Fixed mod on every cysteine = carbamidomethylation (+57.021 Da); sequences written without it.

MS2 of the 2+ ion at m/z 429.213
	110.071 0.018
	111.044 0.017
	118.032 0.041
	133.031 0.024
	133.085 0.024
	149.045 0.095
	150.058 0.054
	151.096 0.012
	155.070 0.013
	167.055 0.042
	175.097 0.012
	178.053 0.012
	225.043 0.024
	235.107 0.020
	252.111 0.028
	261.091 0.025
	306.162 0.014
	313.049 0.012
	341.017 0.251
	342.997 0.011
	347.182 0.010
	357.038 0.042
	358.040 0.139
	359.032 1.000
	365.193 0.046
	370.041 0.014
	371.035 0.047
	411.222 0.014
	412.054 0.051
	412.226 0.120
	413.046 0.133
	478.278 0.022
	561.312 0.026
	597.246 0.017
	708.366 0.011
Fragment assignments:
150.058	y1 +M
252.111	b2 +HN
365.193	b3 +L
478.278	b4 +I
708.366	b6 +TE
261.091	y2-H2O
347.182	b3-H2O
561.312	b5-H2O
110.071	immonium H
Best candidate: HNLITEM
Reliability: moderate
Observed mass: 856.411 Da

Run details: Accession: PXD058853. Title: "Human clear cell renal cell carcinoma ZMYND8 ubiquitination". The sample originates from Homo sapiens. Enzymatic digestion was performed using trypsin. What were the spectra measured on? LTQ Orbitrap Elite. Fragments with a clear isotope pattern were recalculated as singly charged ions.